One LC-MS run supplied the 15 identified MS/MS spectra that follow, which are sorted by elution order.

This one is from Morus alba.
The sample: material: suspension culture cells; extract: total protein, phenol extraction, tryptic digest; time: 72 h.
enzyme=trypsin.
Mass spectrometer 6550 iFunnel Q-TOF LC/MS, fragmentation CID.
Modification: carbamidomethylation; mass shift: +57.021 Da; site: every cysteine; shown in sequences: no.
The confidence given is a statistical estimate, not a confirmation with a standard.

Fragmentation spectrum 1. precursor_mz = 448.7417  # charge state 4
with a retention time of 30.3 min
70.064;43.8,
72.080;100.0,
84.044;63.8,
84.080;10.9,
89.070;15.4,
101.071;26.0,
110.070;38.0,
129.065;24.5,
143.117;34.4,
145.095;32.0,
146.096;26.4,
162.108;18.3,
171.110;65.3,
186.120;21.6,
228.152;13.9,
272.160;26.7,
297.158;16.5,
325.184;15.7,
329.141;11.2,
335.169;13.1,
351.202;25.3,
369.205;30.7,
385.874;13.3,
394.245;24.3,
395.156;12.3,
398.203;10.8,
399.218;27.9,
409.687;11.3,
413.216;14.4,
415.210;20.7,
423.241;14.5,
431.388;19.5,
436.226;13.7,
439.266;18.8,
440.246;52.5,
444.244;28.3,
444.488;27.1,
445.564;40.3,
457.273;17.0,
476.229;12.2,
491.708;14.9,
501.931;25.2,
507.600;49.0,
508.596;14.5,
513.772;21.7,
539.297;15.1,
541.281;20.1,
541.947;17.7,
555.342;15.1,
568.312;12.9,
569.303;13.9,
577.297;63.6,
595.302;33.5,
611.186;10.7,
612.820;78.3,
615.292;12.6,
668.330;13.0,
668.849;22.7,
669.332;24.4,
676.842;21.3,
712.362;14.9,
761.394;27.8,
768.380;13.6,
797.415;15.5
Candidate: VATPAQAQEVHDELRK, probability 90%
Elemental formula: C76H126N24O26; Intensity explained: 54%
Ion assignments:
- imm(V), 72.080
- y10²⁺, 612.820
- b2, 171.110
- imm(E-H2O), 84.044
- y9²⁺, 577.297
- b5, 440.246
- y13³⁺, 507.600
- imm(P), 70.064
- imm(H), 110.070
- a2, 143.117
- p-H2O⁴⁺, 444.244
- y6²⁺, 399.218
- p-NH3⁴⁺, 444.488
- b3, 272.160
- imm(Q), 101.071
- b4-H2O, 351.202
- y11²⁺, 676.842
- y14³⁺, 541.281
- y6, 797.415
- y12²⁺, 712.362
- y11-NH3²⁺, 668.330
- b6, 568.312
- b12-H2O²⁺, 615.292
- imm(K-NH3), 84.080
- int TPAQ, 398.203

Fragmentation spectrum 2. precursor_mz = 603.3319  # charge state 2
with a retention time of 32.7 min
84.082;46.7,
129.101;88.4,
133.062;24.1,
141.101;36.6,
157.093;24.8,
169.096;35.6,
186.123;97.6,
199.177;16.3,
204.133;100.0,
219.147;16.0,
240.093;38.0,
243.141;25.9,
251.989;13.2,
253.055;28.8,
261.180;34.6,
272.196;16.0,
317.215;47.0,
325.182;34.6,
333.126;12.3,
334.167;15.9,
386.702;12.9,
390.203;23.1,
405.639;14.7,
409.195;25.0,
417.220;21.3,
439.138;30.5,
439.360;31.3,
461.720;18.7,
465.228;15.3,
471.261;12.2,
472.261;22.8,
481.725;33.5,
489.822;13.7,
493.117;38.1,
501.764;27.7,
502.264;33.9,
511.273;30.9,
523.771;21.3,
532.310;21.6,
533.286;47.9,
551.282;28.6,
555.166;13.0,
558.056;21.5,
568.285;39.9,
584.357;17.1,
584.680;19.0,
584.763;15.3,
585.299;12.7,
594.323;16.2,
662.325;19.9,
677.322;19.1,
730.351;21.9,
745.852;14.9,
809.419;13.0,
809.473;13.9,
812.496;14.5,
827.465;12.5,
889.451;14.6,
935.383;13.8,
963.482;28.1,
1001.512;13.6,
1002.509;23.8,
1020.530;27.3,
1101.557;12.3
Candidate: GKGPGLYTDIGK, probability 90%
Elemental formula: C54H88N14O17; Intensity explained: 39%
Ion assignments:
- y2, 204.133
- b2, 186.123
- y1-H2O, 129.101
- y5, 533.286
- y3, 317.215
- imm(K-NH3), 84.082
- b2-NH3, 169.096
- int GPGL, 325.182
- y10-NH3²⁺, 502.264
- b10²⁺, 501.764
- y10, 1020.530
- b3, 243.141
- b10, 1002.509
- p-H2O²⁺, 594.323
- b9, 889.451

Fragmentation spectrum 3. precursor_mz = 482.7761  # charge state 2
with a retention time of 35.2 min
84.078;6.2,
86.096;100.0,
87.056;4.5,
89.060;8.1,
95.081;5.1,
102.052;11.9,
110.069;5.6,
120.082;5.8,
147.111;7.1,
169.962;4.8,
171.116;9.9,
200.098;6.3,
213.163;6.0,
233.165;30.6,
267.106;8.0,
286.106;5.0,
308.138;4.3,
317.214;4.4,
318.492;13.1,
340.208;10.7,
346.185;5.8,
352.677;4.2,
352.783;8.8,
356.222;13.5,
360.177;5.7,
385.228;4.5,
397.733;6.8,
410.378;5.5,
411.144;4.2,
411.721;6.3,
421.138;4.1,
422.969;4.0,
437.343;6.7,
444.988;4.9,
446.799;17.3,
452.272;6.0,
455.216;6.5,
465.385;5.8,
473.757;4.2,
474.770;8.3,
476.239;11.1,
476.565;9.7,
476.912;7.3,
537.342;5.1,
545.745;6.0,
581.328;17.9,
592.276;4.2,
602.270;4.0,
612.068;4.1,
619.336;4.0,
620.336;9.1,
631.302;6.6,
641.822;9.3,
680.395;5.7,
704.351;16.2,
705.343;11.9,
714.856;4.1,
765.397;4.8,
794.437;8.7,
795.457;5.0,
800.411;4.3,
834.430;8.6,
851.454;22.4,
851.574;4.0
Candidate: IGYVNTGLK, probability 90%
Elemental formula: C44H73N11O13; Intensity explained: 33%
Ion assignments:
- imm(L/I), 86.096
- y8, 851.454
- b7, 705.343
- b2, 171.116
- y7, 794.437
- y8-NH3, 834.430
- y1, 147.111
- b6-NH3, 631.302
- imm(K-NH3), 84.078
- y3, 317.214
- b8-H2O, 800.411
- p-H2O²⁺, 473.757

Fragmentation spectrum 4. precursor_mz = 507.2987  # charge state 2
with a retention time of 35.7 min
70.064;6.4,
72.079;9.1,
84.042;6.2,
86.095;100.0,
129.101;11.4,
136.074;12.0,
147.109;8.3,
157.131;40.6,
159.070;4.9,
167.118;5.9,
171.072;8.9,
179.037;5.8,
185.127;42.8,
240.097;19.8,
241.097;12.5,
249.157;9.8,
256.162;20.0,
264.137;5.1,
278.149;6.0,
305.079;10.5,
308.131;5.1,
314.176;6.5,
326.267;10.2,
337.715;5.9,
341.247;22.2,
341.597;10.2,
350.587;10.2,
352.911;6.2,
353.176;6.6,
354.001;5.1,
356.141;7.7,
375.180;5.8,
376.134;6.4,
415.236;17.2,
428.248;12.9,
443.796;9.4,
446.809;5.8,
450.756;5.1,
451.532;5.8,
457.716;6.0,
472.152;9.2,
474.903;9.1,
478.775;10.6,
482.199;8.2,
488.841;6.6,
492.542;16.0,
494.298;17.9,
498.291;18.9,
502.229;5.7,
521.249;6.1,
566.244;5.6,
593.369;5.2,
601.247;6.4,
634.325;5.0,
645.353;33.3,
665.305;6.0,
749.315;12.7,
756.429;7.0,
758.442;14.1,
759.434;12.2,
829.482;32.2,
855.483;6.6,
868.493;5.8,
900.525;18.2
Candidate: IAALEQQIK, probability 90%
Elemental formula: C45H80N12O14; Intensity explained: 46%
Ion assignments:
- imm(L/I), 86.095
- b2, 185.127
- a2, 157.131
- y5, 645.353
- y7, 829.482
- b3, 256.162
- b5, 498.291
- y8, 900.525
- y7²⁺, 415.236
- y6, 758.442
- y1-H2O, 129.101
- y5-H2O²⁺, 314.176
- b2-H2O, 167.118
- y8²⁺, 450.756

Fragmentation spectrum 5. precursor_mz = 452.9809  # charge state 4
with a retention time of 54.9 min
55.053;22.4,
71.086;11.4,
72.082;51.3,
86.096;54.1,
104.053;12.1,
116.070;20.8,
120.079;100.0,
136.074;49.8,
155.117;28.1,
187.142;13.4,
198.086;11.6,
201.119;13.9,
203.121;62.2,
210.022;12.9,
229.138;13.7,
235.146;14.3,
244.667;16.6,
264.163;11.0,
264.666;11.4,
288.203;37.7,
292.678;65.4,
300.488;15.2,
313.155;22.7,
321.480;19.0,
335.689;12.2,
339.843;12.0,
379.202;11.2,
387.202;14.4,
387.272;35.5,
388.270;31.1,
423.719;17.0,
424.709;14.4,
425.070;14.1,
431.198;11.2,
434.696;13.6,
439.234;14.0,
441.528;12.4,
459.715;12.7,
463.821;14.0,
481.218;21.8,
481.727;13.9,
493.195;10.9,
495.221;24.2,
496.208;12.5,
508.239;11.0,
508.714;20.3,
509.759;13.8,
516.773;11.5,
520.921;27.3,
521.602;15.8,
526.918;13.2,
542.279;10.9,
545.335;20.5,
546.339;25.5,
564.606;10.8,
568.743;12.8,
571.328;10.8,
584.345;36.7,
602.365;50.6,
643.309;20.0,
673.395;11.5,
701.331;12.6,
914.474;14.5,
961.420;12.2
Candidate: VMLYHQGCFAGGTVLR, probability 90%
Elemental formula: C80H125N23O21S2; Intensity explained: 48%
Ion assignments:
- imm(F), 120.079
- y6-H2O²⁺, 292.678
- a2, 203.121
- imm(L/I), 86.096
- imm(V), 72.082
- y6, 602.365
- imm(Y), 136.074
- y2, 288.203
- y6-H2O, 584.345
- y3, 387.272
- b8²⁺, 495.221
- y5, 545.335
- y12-NH3²⁺, 643.309
- y4²⁺, 244.667
- imm(M), 104.053
- y7, 673.395
- y5-NH3²⁺, 264.666

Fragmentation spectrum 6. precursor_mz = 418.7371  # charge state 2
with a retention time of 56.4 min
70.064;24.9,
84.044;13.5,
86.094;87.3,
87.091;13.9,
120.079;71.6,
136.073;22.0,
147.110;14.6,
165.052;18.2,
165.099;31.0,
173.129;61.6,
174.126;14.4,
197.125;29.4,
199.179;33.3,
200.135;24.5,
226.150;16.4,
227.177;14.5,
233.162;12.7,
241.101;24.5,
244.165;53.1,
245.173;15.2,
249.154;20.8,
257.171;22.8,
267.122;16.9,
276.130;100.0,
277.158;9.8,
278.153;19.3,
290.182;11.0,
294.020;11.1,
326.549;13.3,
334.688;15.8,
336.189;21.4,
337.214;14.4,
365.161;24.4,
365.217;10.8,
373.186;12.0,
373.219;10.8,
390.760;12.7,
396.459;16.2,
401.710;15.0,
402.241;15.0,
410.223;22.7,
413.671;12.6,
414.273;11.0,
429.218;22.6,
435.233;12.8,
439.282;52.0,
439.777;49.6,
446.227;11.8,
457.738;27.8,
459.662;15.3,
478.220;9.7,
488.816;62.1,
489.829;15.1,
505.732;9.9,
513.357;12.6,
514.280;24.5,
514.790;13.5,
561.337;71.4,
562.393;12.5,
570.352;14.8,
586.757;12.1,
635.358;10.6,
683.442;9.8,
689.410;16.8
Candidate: FQFGIPK, probability 95%
Elemental formula: C42H61N9O9; Intensity explained: 31%
Ion assignments:
- b2, 276.130
- imm(L/I), 86.094
- imm(F), 120.079
- y5, 561.337
- y2, 244.165
- imm(P), 70.064
- p-NH3²⁺, 410.223
- y6, 689.410
- imm(Q-NH3), 84.044
- y4, 414.273

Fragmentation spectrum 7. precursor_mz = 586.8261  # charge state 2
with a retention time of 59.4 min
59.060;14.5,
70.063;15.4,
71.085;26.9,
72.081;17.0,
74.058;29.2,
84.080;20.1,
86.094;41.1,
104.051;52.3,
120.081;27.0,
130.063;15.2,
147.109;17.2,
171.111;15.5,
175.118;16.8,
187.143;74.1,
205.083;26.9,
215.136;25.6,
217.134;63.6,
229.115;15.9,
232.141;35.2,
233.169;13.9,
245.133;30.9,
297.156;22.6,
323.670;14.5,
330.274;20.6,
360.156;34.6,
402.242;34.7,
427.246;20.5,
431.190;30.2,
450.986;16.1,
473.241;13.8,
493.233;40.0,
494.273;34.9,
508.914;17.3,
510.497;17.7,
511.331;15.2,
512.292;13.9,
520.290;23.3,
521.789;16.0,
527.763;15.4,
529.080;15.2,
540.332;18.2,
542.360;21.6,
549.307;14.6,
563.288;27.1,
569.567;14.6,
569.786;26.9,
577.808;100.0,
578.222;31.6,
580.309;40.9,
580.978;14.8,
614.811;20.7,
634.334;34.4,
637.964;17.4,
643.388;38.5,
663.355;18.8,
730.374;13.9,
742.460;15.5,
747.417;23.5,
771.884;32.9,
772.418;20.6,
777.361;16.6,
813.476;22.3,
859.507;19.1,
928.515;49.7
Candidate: MLDAVIQNIR, probability 99%
Elemental formula: C50H89N15O15S; Intensity explained: 34%
Ion assignments:
- p-H2O²⁺, 577.808
- a2, 217.134
- imm(M), 104.051
- y8, 928.515
- imm(L/I), 86.094
- y5, 643.388
- y3, 402.242
- b3, 360.156
- b2, 245.133
- b4, 431.190
- y7, 813.476
- imm(V), 72.081
- y1, 175.118
- y6, 742.460
- y9-H2O²⁺, 512.292

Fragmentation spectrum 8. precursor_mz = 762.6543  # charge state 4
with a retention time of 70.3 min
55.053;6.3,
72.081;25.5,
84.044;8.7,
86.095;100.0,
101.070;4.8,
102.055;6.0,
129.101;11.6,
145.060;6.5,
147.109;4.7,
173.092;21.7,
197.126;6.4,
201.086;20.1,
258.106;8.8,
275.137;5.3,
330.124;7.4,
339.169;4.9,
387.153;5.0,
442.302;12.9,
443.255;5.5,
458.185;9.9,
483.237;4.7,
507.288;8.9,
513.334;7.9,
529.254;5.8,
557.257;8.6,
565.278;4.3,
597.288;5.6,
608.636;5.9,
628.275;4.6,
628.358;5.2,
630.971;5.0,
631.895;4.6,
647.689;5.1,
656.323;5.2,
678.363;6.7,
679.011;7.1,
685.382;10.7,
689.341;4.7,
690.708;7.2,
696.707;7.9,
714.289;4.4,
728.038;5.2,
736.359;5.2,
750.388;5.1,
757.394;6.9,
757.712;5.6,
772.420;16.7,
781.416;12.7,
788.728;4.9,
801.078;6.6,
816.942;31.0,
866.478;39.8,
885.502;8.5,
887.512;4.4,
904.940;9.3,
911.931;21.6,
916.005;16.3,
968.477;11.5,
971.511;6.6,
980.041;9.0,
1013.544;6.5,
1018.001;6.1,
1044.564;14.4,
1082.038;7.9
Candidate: ILKDEHLPSCALNSDELVQISGDAPVVK, probability 90%
Elemental formula: C132H219N35O45S; Intensity explained: 44%
Ion assignments:
- imm(L/I), 86.095
- imm(V), 72.081
- b16²⁺, 911.931
- y8, 772.420
- y4, 442.302
- y1-H2O, 129.101
- b17²⁺, 968.477
- y7, 685.382
- y10²⁺, 507.288
- imm(E-H2O), 84.044
- y9, 885.502
- b19²⁺, 1082.038
- y5, 513.334
- b18³⁺, 679.011
- y10, 1013.544
- b18²⁺, 1018.001
- imm(E), 102.055
- y9²⁺, 443.255
- y6, 628.358
- imm(Q), 101.070
- b15³⁺, 565.278

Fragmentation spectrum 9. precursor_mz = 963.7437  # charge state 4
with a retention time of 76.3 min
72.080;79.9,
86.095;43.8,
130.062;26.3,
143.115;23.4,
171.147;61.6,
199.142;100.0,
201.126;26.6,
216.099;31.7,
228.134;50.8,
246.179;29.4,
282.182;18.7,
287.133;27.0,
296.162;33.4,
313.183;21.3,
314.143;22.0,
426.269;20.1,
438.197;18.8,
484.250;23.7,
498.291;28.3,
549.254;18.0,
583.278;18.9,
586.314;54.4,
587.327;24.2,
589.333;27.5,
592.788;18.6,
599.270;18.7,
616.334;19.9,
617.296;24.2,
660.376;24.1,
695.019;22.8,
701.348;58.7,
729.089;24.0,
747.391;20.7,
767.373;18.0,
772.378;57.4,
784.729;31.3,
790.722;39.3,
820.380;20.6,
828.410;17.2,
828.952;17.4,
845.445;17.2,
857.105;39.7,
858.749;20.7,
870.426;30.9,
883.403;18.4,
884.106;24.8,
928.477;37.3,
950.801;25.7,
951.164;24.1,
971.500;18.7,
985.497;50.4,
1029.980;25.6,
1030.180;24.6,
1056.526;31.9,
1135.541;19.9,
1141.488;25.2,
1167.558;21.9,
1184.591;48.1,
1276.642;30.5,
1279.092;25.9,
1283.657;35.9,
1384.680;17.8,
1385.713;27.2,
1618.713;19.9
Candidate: VVINYASSSVQADHLAAELNTNAVTVQANVADPDQVK, probability 90%
Elemental formula: C165H267N47O59; Intensity explained: 54%
Ion assignments:
- b2, 199.142
- imm(V), 72.080
- a2, 171.147
- y6, 701.348
- y7, 772.378
- y5, 586.314
- int IN, 228.134
- y9, 985.497
- y11, 1184.591
- imm(L/I), 86.095
- b18²⁺, 928.477
- y12, 1283.657
- y10, 1056.526
- int NT, 216.099
- b25-NH3²⁺, 1276.642
- y2, 246.179
- b5, 589.333
- int TNA, 287.133
- b6, 660.376
- y9-H2O²⁺, 484.250
- int QAN, 314.143
- y11-NH3, 1167.558
- b7, 747.391
- b4, 426.269
- y11²⁺, 592.788
- y13, 1384.680
- b16²⁺, 828.410

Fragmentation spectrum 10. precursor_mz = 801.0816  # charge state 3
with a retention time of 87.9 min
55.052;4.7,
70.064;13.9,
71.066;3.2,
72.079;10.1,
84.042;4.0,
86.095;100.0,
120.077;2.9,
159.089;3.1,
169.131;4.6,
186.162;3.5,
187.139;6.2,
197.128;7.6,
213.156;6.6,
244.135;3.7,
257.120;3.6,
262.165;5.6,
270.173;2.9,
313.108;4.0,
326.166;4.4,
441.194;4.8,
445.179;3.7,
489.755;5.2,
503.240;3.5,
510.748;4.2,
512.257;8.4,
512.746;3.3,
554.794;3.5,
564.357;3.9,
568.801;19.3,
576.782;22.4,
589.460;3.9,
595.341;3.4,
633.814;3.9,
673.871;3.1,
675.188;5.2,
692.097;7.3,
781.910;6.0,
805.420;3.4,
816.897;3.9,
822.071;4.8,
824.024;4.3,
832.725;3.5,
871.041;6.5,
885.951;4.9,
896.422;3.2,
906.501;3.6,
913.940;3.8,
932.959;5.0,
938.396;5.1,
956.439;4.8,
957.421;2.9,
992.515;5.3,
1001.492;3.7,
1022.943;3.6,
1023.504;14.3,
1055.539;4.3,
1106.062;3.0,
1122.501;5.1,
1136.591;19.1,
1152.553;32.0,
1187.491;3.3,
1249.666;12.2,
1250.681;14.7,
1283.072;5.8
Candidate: VLTIHGSADEIIPVEDAFEFAK, probability 90%
Elemental formula: C110H169N25O35; Intensity explained: 57%
Ion assignments:
- imm(L/I), 86.095
- y10, 1152.553
- y10²⁺, 576.782
- b11²⁺, 568.801
- b11, 1136.591
- b10, 1023.504
- imm(P), 70.064
- b12, 1249.666
- imm(V), 72.079
- b10²⁺, 512.257
- int PV, 197.128
- b2, 213.156
- y8, 956.439
- int PVED, 441.194
- b5, 564.357
- b13²⁺, 673.871

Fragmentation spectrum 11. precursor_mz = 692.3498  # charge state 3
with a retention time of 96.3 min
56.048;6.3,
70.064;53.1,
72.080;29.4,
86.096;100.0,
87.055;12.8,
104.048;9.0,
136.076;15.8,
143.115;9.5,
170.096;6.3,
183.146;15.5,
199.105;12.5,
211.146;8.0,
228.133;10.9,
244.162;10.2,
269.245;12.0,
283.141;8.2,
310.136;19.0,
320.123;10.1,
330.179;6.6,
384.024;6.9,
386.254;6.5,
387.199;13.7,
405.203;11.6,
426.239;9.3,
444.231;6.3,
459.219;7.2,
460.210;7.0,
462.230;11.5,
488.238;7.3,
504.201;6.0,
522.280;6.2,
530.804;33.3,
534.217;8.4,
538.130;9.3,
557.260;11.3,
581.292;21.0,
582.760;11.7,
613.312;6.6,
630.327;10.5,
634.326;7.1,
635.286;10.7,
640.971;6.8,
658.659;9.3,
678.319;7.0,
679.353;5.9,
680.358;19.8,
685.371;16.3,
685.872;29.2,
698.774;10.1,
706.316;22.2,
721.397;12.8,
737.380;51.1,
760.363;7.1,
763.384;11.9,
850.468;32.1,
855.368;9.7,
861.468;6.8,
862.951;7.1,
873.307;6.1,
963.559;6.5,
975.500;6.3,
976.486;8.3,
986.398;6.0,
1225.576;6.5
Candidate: FDGIAMAPPDPILGVSEAFK, probability 90%
Elemental formula: C96H147N21O28S; Intensity explained: 48%
Ion assignments:
- imm(L/I), 86.096
- imm(P), 70.064
- y7, 737.380
- y10²⁺, 530.804
- y8, 850.468
- imm(V), 72.080
- b7, 706.316
- y5, 581.292
- y6, 680.358
- int PPD, 310.136
- y13²⁺, 685.371
- b6, 635.286
- b3, 320.123
- b12, 1225.576
- y9, 963.559

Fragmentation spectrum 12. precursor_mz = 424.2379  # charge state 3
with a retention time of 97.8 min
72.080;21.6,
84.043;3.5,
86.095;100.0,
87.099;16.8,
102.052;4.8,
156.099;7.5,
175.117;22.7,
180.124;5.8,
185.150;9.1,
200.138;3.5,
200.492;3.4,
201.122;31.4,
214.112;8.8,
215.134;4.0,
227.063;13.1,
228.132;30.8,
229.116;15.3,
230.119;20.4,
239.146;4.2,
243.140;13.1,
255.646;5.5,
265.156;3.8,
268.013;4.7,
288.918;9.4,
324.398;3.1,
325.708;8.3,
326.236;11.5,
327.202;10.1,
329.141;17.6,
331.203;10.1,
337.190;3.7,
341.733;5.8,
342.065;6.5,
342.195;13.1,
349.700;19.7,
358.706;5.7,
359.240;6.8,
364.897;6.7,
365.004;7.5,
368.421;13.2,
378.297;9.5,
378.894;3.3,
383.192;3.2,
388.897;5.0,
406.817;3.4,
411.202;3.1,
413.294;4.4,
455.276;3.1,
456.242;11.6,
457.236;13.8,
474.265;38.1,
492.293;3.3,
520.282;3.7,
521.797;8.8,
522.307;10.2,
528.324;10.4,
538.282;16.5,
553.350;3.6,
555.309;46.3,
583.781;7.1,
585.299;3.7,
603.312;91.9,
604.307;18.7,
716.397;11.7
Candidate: DLINVLEDAIR, probability 99%
Elemental formula: C55H95N15O19; Intensity explained: 63%
Ion assignments:
- imm(L/I), 86.095
- y5, 603.312
- b5, 555.309
- y4, 474.265
- a2, 201.122
- int IN, 228.132
- y1, 175.117
- imm(V), 72.080
- y6-H2O²⁺, 349.700
- imm(L/I) 13C, 87.099
- b5-NH3, 538.282
- b2, 229.116
- y4-NH3, 457.236
- y6, 716.397
- b4, 456.242
- int INV, 327.202
- y9²⁺, 521.797
- y3, 359.240
- y3²⁺, 180.124
- y6²⁺, 358.706
- y5-H2O, 585.299
- imm(E-H2O), 84.043
- int IN-CO, 200.138

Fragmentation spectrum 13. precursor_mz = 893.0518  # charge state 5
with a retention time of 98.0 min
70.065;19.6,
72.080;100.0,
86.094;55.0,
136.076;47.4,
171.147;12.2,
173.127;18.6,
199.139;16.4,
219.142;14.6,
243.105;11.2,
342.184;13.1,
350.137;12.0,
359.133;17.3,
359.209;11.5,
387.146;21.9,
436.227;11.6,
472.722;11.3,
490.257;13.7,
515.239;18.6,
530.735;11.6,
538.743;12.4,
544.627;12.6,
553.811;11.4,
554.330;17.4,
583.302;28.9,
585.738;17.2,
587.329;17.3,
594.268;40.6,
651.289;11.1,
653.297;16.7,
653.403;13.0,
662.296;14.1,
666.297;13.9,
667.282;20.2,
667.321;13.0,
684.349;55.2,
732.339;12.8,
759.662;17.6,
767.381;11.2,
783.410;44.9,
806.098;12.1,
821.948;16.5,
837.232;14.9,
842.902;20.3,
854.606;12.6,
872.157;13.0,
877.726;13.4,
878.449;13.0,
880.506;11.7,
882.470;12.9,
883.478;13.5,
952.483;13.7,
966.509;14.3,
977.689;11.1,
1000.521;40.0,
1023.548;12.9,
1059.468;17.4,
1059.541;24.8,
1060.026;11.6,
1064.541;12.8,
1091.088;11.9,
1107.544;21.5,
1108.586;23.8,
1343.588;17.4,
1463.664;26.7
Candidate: LREETNSNDQYLPPFVIVDENGKPVGPIVDGDAVVTFNFR, probability 90%
Elemental formula: C200H306N52O64; Intensity explained: 48%
Ion assignments:
- imm(V), 72.080
- y5, 684.349
- imm(L/I), 86.094
- imm(Y), 136.076
- y6, 783.410
- b10²⁺, 594.268
- y4, 583.302
- b12, 1463.664
- y10-H2O, 1107.544
- b11-NH3²⁺, 667.282
- imm(P), 70.065
- b9, 1059.468
- int PPFVI, 554.330
- b25³⁺, 952.483
- y7 13C, 883.478
- int PPFVIV, 653.403
- y5-NH3, 667.321
- y7, 882.470
- b12²⁺, 732.339
- y3, 436.227
- b8²⁺, 472.722

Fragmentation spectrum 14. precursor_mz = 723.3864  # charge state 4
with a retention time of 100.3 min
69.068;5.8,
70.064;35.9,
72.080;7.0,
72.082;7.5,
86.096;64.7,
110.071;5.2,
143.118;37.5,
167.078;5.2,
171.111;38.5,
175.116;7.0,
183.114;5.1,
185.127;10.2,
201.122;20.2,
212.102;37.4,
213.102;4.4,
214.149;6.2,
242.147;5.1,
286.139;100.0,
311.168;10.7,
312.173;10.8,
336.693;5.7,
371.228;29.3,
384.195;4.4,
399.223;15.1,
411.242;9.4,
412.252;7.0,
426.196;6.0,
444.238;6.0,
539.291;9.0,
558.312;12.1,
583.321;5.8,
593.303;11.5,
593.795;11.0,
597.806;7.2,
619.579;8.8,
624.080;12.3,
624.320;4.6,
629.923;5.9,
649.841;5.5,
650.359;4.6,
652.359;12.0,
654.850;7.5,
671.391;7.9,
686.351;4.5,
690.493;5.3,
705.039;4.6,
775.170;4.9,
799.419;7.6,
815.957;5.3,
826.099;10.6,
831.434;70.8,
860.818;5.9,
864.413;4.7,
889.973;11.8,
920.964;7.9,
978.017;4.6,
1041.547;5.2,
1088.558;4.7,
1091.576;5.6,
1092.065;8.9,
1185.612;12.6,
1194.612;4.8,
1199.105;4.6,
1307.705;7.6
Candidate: GLDIPNVDLIIHYELPNSSEIFVHR, probability 99%
Elemental formula: C132H204N34O39; Intensity explained: 69%
Ion assignments:
- b3, 286.139
- y21³⁺, 831.434
- imm(L/I), 86.096
- b2, 171.111
- a2, 143.118
- int PN, 212.102
- imm(P), 70.064
- a4, 371.228
- b4, 399.223
- y10, 1185.612
- y4, 558.312
- int PNVDLI, 652.359
- y10²⁺, 593.303
- y2, 312.173
- int PNV, 311.168
- y3, 411.242
- y5, 671.391
- y15²⁺, 920.964
- imm(V), 72.082
- y1, 175.116
- y7²⁺, 444.238
- int PNVD, 426.196
- y18²⁺, 1091.576
- y11²⁺, 649.841
- imm(H), 110.071
- y9, 1088.558
- y14²⁺, 864.413

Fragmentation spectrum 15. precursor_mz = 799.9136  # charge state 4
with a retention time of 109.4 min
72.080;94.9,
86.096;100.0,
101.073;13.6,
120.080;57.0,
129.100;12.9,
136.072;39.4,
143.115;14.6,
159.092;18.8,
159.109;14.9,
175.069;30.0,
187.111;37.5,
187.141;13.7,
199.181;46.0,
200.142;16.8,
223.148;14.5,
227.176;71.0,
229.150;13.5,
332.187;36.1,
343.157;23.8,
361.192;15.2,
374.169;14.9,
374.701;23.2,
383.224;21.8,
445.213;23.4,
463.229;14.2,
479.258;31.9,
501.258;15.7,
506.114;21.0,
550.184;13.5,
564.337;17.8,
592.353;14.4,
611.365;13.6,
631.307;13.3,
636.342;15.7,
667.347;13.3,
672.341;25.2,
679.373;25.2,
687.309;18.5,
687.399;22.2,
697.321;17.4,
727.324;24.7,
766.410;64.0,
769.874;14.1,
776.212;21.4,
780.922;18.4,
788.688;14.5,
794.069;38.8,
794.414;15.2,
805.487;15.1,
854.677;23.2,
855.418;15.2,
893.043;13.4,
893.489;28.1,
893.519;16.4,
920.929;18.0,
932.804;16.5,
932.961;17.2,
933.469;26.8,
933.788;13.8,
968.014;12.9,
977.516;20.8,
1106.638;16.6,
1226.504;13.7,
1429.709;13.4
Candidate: IISSPLTMASFGDVLHVPSYESVSSLFNAK, probability 90%
Elemental formula: C145H226N34O45S; Intensity explained: 42%
Ion assignments:
- imm(L/I), 86.096
- imm(V), 72.080
- b2, 227.176
- y7, 766.410
- imm(F), 120.080
- a2, 199.181
- y3, 332.187
- y4, 479.258
- int SS, 175.069
- y6, 679.373
- y7-H2O²⁺, 374.701
- b4-H2O, 383.224
- y26³⁺, 932.804
- y5, 592.353
- b6, 611.365
- b19-H2O²⁺, 968.014